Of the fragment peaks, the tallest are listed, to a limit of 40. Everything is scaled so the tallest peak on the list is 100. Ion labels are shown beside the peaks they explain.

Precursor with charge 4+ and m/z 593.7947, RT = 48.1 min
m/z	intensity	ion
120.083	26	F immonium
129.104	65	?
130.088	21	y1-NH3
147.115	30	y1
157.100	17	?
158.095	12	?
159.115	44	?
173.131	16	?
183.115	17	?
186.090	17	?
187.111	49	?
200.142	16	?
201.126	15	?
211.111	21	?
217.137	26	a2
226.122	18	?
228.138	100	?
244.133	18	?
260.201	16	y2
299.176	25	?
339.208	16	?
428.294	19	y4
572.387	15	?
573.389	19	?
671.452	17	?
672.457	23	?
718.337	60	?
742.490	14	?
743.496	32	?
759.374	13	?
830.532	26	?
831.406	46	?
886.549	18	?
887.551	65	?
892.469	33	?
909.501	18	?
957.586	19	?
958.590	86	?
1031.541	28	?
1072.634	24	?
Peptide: PFDETMRYDFGDDLNKPAIK
Conf.: about even
Observed mass: 2371.150 Da

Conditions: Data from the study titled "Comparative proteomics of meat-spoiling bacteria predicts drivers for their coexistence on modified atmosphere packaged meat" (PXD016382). Conditions of this sample: material: bacterial cells; medium: meat simulation medium; time: exponential growth phase. Digestion was done with trypsin. Recorded with HCD fragmentation (instrument: Q Exactive HF-X).